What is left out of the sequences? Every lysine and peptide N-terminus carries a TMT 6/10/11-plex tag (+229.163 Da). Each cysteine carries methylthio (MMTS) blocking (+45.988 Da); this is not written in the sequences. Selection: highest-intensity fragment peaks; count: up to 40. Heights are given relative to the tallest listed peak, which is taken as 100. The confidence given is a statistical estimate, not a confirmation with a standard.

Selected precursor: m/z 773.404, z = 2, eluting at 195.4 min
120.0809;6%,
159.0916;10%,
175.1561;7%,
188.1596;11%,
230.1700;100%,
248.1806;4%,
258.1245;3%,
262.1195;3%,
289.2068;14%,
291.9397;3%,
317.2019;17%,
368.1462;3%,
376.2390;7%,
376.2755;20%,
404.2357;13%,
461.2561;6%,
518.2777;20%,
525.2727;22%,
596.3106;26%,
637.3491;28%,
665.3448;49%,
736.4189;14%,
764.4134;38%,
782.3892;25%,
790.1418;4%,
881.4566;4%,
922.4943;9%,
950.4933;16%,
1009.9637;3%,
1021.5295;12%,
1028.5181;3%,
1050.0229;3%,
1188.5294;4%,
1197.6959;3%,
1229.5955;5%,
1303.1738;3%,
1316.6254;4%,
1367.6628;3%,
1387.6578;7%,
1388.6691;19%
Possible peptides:
1. SSGGFVWACK - secure, 99%
Mods: only the fixed ones
Intensity explained: 85%
From protein: Isocitrate dehydrogenase [NADP] (IDH2, A0A5F9DQ55)
Position in protein: 318-327
Observed mass: 1544.793 Da
What each peak is:
- Imm-F, 120.0809
- Imm-W, 159.0916
- whole tag, 230.1700
- int WA, 258.1245
- int GGF, 262.1195
- a1, 289.2068
- b1, 317.2019
- a2, 376.2390
- y1, 376.2755
- b2, 404.2357
- b3, 461.2561
- b4, 518.2777
- y2, 525.2727
- y3, 596.3106
- a5, 637.3491
- b5, 665.3448
- a6, 736.4189
- b6, 764.4134
- y4, 782.3892
- y5, 881.4566
- a7, 922.4943
- b7, 950.4933
- b8, 1021.5295
- y6, 1028.5181
- y9, 1229.5955

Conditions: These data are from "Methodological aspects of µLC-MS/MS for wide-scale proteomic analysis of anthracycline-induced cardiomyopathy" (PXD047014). The specimen is from Oryctolagus cuniculus. Experimental condition: strain: New Zealand White; material: left ventricular myocardium; tmt channels: daunorubicin-treated and saline control, 3 animals each. Digestion was done with trypsin. MS instrument: Q Exactive | fragmentation: HCD.